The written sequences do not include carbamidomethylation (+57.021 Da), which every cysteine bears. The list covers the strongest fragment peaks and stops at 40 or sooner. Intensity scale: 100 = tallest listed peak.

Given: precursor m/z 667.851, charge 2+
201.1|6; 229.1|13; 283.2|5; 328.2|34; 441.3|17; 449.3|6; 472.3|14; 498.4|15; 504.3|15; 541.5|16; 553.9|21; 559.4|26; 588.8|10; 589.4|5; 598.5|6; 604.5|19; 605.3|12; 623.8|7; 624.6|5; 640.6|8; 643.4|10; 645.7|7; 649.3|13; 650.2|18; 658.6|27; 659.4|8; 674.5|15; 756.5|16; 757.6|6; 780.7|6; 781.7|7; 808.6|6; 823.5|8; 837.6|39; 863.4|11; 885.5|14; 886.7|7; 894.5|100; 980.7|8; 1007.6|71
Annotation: 472.3 y4, 559.4 y5 +S, 674.5 y6 +D, 837.6 y7 +Y, 894.5 y8 +G, 1007.6 y9 +I, 504.3 y9^2+, 553.9 y10^2+ +V, 229.1 b2 +DL, 328.2 b3 +V, 441.3 b4 +I, 498.4 b5 +G, 863.4 b8 +YDS, 643.4 b6-H2O, 201.1 a2
First choice: DLVIGYDSPLSR
How sure: 99%
Mods: none
Matched intensity: 62%
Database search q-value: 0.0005
Protein match: Uncharacterized ABC transporter ATP-binding protein YfmM (yfmM, O34512)
Protein's organism: Bacillus subtilis
Residues whose order the peaks leave open: D1-L2, P9-R12

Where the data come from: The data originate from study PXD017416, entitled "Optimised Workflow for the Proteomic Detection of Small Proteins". The biological source of the sample is Bacillus subtilis subsp. subtilis str. 168. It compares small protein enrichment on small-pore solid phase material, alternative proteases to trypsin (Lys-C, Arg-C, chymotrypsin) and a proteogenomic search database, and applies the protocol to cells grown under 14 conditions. Sample conditions: strain: 168 trp+; material: cells; extract: trypsin digest; method: LTQ Orbitrap Elite, CID. The sample was digested using trypsin. Fragmentation used: CID. Fragment m/z values are accurate only to about 0.5.